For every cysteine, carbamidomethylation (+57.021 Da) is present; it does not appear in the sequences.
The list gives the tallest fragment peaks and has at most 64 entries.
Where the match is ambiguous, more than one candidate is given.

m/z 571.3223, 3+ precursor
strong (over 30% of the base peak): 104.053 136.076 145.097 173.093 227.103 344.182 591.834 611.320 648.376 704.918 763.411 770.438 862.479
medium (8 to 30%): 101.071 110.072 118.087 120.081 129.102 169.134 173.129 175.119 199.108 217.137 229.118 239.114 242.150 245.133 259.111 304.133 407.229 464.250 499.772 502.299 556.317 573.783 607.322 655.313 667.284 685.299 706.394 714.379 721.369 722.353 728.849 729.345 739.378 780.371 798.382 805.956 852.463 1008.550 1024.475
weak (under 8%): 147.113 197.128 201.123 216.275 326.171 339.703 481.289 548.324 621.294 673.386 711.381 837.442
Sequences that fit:
1. TAMLLALQRPDVVER, almost certain
Modifications: none; Theoretical neutral mass: 1710.9451 Da; Error: -0.0 ppm; Bonds covered: 11 of 14; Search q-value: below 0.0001; Taxon: Mus musculus; Residues the ladder does not order: Q8-R9, V12-E14
Identified fragments: 101.07 = immonium Q | 104.05 = immonium M | 145.10 = a2 | 173.09 = b2 | 175.12 = y1 | 201.12 = internal-VE-CO | 217.14 = internal-ML-CO | 229.12 = internal-VE | 242.15 = internal-LQ | 245.13 = internal-ML | 304.13 = b3 | 499.77 = y8^2+ | 502.30 = y4 | 548.32 = b10^2+ | 556.32 = y9^2+ | 591.83 = y10^2+ | 648.38 = y11^2+ | 704.92 = y12^2+ | 714.38 = y6 | 770.44 = y13^2+ | 805.96 = y14^2+ | 852.46 = y7-H2O
Probably mixed in: LLHDQVGVIQFGPYK, charge 3, m/z 571.98; its peaks: 147.11 = y1 | 407.23 = y3 | 464.25 = y4 | 607.32 = b5 | 611.32 = y5 | 706.39 = b6 | 739.38 = y6 | 763.41 = b7 | 862.48 = b8 | 1008.55 = y9

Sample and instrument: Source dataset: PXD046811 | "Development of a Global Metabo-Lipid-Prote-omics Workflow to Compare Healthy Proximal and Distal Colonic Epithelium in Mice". The sample analysed here came from Mus musculus. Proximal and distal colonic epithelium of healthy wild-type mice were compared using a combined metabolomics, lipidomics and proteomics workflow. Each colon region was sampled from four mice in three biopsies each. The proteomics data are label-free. The sample: genotype: wild type; health: healthy. The digesting enzyme was trypsin. Spectra from Q Exactive HF-X, fragmentation method HCD.